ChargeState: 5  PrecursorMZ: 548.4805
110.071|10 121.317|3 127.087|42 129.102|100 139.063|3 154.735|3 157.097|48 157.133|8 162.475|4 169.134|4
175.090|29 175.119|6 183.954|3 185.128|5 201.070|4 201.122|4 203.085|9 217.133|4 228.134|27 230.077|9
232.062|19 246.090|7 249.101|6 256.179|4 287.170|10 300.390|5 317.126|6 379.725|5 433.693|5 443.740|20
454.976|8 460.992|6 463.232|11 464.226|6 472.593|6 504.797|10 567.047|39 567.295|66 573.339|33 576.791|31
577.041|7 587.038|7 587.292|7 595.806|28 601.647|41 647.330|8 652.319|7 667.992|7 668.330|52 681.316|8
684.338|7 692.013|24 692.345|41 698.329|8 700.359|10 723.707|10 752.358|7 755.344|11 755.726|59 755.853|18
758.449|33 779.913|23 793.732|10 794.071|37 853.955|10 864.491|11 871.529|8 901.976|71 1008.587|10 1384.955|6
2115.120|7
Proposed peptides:
1) GVAMNPVEHPFGGGNHQHIGKPSTIR picked at isotope +1 (confidence 90%)
Modified residues: none | Cleavages seen: 12 of 25 | Precursor neutral mass: 2737.366 Da (M+1 peak)
Peak identities:
- 110.071: imm H
- 129.102: a2+
- 157.097: b2+
- 175.090: AM-CO internal
- 175.119: y1+
- 203.085: AM internal
- 228.134: b3+
- 246.090: MN internal
- 287.170: y5++
- 317.126: AMN internal
- 379.725: y7++
- 504.797: y9++
- 573.339: y5+
- 601.647: y17+++
- 647.330: y18+++
- 652.319: b7-NH3+
- 755.726: y21+++
- 758.449: y7+
- 779.913: y15++
- 793.732: y22+++
- 794.071: y22+++ iso1
- 871.529: y8+
- 901.976: y17++
- 1008.587: y9+

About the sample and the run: Sampled organism(s): Homo sapiens. Proteins were subjected to digestion with trypsin. MS/MS fragmentation: HCD.